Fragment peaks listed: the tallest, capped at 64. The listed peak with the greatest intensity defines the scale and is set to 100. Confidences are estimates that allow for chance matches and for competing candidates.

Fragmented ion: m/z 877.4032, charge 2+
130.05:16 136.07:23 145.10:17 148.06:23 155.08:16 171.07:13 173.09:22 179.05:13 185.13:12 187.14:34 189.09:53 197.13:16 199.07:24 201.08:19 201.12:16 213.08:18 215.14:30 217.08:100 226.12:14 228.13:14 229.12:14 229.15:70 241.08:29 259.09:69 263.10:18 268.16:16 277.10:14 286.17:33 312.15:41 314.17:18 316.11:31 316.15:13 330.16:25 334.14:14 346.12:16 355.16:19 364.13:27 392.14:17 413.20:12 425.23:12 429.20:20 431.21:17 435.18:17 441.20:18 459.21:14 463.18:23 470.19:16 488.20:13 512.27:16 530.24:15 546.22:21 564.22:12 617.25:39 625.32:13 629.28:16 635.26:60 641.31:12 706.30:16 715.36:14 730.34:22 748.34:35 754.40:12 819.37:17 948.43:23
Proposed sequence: TAFDEAIAELDTLSEE
Probability correct: 99%
Mods: none; Calculated monoisotopic mass: 1752.7942 Da; Precursor mass error: -1.3 ppm; Explained intensity: 46%; Backbone bonds with an ion: 10 of 15; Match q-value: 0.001; Protein: 14-3-3 protein zeta/delta (YWHAZ, P63104); Protein positions: 194-209; Species: Homo sapiens; Observed mass: 1752.792 Da; Termini: one end was not made by the enzyme
Identified fragments: 259.09 y2-H2O, 635.26 b6, 312.15 int. LDT-H2O, 617.25 b6-H2O, 748.34 b7, 316.11 int. DEA, 364.13 y3, 330.16 int. LDT, 148.06 y1, 948.43 b9, 463.18 int. AFDE, 730.34 b7-H2O, 173.09 b2, 546.22 b5-H2O, 429.20 int. DEAI, 314.17 int. EAI, 145.10 a2, 392.14 int. FDE, 819.37 b8, 435.18 b4, 431.21 int. TLSE, 155.08 b2-H2O, 130.05 y1-H2O, 346.12 y3-H2O, 277.10 y2, 459.21 y4-H2O, 334.14 int. AFD, 564.22 b5

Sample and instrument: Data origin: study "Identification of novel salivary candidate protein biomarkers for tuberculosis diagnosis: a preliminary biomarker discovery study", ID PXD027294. Sample source (organism): Homo sapiens. Experimental condition: material: saliva. Enzymatic digestion was performed using trypsin. Acquisition details: instrument Q Exactive, fragmentation HCD.